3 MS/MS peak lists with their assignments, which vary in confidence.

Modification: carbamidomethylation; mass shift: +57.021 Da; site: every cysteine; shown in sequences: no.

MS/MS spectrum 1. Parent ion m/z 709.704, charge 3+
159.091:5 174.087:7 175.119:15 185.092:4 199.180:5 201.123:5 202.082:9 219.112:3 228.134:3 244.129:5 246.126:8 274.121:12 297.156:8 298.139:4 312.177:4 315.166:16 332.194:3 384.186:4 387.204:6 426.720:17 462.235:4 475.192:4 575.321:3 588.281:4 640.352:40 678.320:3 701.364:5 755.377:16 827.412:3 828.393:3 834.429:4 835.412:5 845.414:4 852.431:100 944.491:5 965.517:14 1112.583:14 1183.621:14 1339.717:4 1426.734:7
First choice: NSLCLISGVAFLPDGGTIHR (75%)
Annotated peaks: 175.119: y(1), 312.177: y(2), 640.352: y(6), 755.377: y(7), 852.431: y(8), 426.720: y(8)(2+), 965.517: y(9), 1112.583: y(10), 1183.621: y(11), 1339.717: y(13), 1426.734: y(14), 202.082: b(2), 315.166: b(3), 475.192: b(4), 588.281: b(5), 701.364: b(6), 845.414: b(8), 944.491: b(9), 834.429: y(8)-H2O, 835.412: y(8)-NH3, 297.156: b(3)-H2O, 298.139: b(3)-NH3, 827.412: b(8)-H2O, 828.393: b(8)-NH3, 174.087: a(2), 201.123: int(SL), 219.112: int(AF), 228.134: int(GVA), 244.129: int(SGV), 246.126: int(LC-CO), 274.121: int(LC), 332.194: int(AFL), 387.204: int(LCL)

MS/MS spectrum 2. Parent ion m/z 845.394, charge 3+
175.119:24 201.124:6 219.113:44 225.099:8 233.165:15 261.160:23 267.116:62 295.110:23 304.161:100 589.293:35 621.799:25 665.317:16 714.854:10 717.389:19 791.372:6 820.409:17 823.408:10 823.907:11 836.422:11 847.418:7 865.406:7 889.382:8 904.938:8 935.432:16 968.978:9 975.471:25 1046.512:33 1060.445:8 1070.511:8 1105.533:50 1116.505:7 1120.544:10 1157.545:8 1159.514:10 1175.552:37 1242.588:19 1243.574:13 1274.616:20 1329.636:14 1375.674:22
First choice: YMTSDKYGNVTVEAEEKGLDER (75%)
Annotated peaks: 175.119: y(1), 304.161: y(2), 589.293: y(5), 717.389: y(6), 975.471: y(8), 1046.512: y(9), 1175.552: y(10), 1274.616: y(11), 1375.674: y(12), 823.408: y(15)(2+), 904.938: y(16)(2+), 968.978: y(17)(2+), 1120.544: y(20)(2+), 295.110: b(2), 889.382: b(7), 1060.445: b(9), 1159.514: b(10), 1157.545: y(10)-H2O, 267.116: a(2), 201.124: int(VT), 823.907: y(15)(2+) iso1

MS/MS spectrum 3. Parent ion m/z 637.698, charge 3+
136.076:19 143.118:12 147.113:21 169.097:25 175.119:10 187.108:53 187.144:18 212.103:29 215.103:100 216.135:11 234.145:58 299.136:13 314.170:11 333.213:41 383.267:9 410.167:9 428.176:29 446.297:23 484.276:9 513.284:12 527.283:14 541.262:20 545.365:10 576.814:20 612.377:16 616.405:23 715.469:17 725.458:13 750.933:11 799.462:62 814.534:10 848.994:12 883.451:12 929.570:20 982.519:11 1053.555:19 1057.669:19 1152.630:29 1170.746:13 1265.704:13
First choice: VDVPNSEIKDVVAVIVSK (75%)
Annotated peaks: 147.113: y(1), 234.145: y(2), 333.213: y(3), 446.297: y(4), 545.365: y(5), 616.405: y(6), 715.469: y(7), 814.534: y(8), 929.570: y(9), 1057.669: y(10), 1170.746: y(11), 750.933: y(14)(2+), 799.462: y(15)(2+), 848.994: y(16)(2+), 215.103: b(2), 314.170: b(3), 982.519: b(9), 216.135: y(2)-H2O, 187.108: a(2), 212.103: int(PN), 299.136: int(PNS), 383.267: int(VAVI), 428.176: int(PNSE), 541.262: int(PNSEI)

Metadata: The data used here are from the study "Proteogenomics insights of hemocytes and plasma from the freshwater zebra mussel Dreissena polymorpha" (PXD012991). organism=Dreissena polymorpha. Proteins were subjected to digestion with trypsin. The instrument in this experiment was Q Exactive.